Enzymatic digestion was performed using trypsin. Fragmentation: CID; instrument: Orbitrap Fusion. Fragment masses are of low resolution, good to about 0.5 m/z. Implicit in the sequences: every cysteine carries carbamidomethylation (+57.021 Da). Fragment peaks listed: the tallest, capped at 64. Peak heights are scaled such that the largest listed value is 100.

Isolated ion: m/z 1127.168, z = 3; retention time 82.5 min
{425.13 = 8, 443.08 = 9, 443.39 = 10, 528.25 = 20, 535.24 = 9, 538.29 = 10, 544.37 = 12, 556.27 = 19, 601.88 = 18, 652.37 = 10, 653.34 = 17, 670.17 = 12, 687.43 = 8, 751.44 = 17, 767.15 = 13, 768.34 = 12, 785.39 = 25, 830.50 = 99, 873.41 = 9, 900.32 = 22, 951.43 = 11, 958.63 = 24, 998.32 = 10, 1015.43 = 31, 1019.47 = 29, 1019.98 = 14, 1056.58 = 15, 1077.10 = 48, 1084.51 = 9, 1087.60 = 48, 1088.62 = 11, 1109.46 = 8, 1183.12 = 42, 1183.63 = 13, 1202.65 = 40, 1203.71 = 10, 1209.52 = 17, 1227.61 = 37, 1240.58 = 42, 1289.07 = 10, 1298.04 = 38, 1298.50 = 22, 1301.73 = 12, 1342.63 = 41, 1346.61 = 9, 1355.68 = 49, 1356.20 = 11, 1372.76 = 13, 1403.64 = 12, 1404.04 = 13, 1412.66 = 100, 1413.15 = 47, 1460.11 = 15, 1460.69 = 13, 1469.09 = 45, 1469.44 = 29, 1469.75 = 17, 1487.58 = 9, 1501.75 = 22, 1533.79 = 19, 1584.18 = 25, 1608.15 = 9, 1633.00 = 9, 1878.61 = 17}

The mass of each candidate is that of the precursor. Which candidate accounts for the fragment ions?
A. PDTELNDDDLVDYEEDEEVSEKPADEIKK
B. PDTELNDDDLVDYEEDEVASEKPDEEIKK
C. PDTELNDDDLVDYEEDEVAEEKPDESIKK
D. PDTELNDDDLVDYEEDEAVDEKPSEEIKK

D, which is PDTELNDDDLVDYEEDEAVDEKPSEEIKK. Tally of matched b and y ions: 23 for A, 25 for B, 25 for C and 30 for D.

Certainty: 99%
Peaks accounted for: 1412.66 -> y24 2+, 830.50 -> y7, 1355.68 -> y23 2+, 1077.10 -> y18 2+, 1087.60 -> y9, 1469.09 -> y25 2+, 1240.58 -> y21 2+, 1183.12 -> y20 2+, 1342.63 -> b12, 1202.65 -> y10, 1298.04 -> y22 2+, 1227.61 -> b11, 1015.43 -> b9, 1019.47 -> y17 2+, 1584.18 -> y27 2+, 785.39 -> b7, 958.63 -> y8, 900.32 -> b8, 1501.75 -> y13, 1533.79 -> y26 2+, 556.27 -> b5, 601.88 -> y10 2+, 653.34 -> b6-NH3, 1209.52 -> b11-H2O, 751.44 -> y13 2+ or y19 3+, 1056.58 -> y27 3+, 1372.76 -> y12, 544.37 -> y9 2+, 1301.73 -> y11, 1403.64 -> y24-H2O 2+, 1088.62 -> y9 isotope, 538.29 -> b5-H2O, 652.37 -> b6-H2O, 1203.71 -> y10 isotope, 443.08 -> b4, 873.41 -> y15 2+ or b15-H2O 2+, 1346.61 -> y23-H2O 2+, 1633.00 -> y28-H2O 2+, 1487.58 -> b13-H2O or b26-H2O 2+, 425.13 -> b4-H2O